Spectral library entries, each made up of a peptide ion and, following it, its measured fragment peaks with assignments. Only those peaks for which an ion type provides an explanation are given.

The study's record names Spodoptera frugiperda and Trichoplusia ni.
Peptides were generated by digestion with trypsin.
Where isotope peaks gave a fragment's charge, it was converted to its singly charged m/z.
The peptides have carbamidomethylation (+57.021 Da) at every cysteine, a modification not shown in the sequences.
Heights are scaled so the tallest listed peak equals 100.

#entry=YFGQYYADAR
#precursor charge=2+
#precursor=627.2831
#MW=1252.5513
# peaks
120.081(53) imm F
136.076(100) imm Y
158.092(13) y1-NH3
175.119(13) y1
186.087(20) int(GQ)
205.097(2) int(FG)
229.130(2) y2-NH3
246.156(59) y2
283.144(56) a2
299.139(3) int(YY-CO)
311.139(12) b2
327.134(3) int(YY)
333.156(5) int(FGQ)
344.159(2) y3-NH3
349.151(5) int(GQY)
361.183(4) y3
368.160(3) b3
415.194(2) y4-NH3
578.258(2) y5-NH3
595.282(14) y5
758.346(20) y6
869.380(2) y7-NH3
886.403(4) y7
926.397(4) y8-NH3
943.426(44) y8
1090.495(8) y9
Confidence: 0.99

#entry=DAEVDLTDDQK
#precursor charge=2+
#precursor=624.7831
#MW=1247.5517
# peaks
129.102(20) y1-H2O
130.086(6) y1-NH3
147.113(10) y1
159.076(93) a2
169.061(4) b2-H2O
173.092(3) int(AE-CO)
187.071(100) b2
187.144(24) int(LT-CO)
201.087(7) int(AE)
201.123(19) int(EV-CO)
211.107(6) int(EV-H2O)
215.103(3) int(VD)
215.139(6) int(LT)
217.082(5) int(TD)
229.118(10) int(EV)
231.060(2) int(DD)
244.092(4) int(DQ)
257.160(12) y2-H2O
258.144(28) y2-NH3
275.171(27) y2
288.118(6) a3
298.102(6) b3-H2O
312.154(2) int(DLT-H2O)
316.113(53) b3
326.134(6) int(EVD-H2O)
330.165(5) int(DLT)
332.108(8) int(TDD)
344.145(5) int(EVD)
359.119(3) int(DDQ)
373.170(2) y3-NH3
390.198(16) y3
415.182(3) b4
445.193(4) int(DLTD)
460.165(4) int(TDDQ)
488.197(2) y4-NH3
505.225(15) y4
589.249(3) y5-NH3
606.272(28) y5
701.341(3) y6-H2O
719.356(19) y6
816.372(3) y7-H2O
817.360(4) y7-NH3
834.382(38) y7
933.450(19) y8
1044.478(2) y9-H2O
1062.493(4) y9
Confidence: 0.99

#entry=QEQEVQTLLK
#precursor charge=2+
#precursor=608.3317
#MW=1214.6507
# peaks
129.102(75) y1-H2O
130.086(63) y1-NH3
147.113(100) y1
230.113(20) a2
240.098(21) b2-H2O
241.081(34) b2-NH3
242.186(10) y2-H2O
258.108(33) b2
260.197(67) y2
369.140(25) b3-NH3
373.280(9) y3
474.329(15) y4
498.183(11) b4-NH3
585.361(10) y5-NH3
596.268(9) b5-H2O
602.387(14) y5
701.454(16) y6
724.325(10) b6-H2O
830.503(14) y7
Confidence: 0.99